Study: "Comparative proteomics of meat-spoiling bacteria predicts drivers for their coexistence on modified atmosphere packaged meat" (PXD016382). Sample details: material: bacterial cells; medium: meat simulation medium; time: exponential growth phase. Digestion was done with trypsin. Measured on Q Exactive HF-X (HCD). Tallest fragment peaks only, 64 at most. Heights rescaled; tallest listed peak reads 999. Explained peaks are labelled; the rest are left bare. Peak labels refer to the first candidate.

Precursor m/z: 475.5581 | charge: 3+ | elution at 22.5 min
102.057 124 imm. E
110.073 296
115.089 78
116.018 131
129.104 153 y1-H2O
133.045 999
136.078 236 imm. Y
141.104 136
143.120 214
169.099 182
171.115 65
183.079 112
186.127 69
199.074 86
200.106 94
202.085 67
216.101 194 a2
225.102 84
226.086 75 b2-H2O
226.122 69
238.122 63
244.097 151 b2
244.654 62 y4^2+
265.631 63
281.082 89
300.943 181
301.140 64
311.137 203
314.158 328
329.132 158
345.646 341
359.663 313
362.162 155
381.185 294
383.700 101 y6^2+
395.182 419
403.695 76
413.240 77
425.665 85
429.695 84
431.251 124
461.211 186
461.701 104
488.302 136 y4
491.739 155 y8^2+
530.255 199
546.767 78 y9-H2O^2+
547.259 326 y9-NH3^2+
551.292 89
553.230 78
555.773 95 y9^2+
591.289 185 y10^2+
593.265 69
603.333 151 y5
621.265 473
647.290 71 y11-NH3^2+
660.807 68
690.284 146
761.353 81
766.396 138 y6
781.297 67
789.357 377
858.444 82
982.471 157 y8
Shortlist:
#1 NEAQSEYDANRK (prob. 99%)
Mods: none
Calculated monoisotopic mass: 1423.6328 Da
Error: +13.8 ppm
Bond coverage: 6 of 11
Precursor neutral mass: 1423.652 Da
Order not fixed by the main ion series: N1-E2, S5-E6, A9-K12